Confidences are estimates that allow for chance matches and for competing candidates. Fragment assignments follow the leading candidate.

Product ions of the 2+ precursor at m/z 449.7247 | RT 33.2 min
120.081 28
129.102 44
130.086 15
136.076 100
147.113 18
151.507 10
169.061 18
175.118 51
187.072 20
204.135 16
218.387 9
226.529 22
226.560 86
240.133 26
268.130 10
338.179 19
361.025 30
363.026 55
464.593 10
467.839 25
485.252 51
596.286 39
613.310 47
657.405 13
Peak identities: 175.118 = y_1 +R; 338.179 = y_2 +Y; 485.252 = y_3 +F; 613.310 = y_4 +Q; 187.072 = b_2 +EG; 596.286 = y_4-NH3; 169.061 = b_2-H2O; 268.130 = b_3-H2O; 120.081 = F immonium; 136.076 = Y immonium
Leading candidate: EGVQFYR - secure
Mods: none
Mass error: +0.4 ppm
Explained intensity: 50%
Bond coverage: 5 of 6
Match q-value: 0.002
Protein match: beta-glucosidase (FOMPIDRAFT_48442, S8E1Z4)
Protein positions: 96-102
Residues the ladder does not order: E1-G2

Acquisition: The sample was prepared from Fomitopsis pinicola. Digestion protease: trypsin. Data were collected on Orbitrap Exploris 480.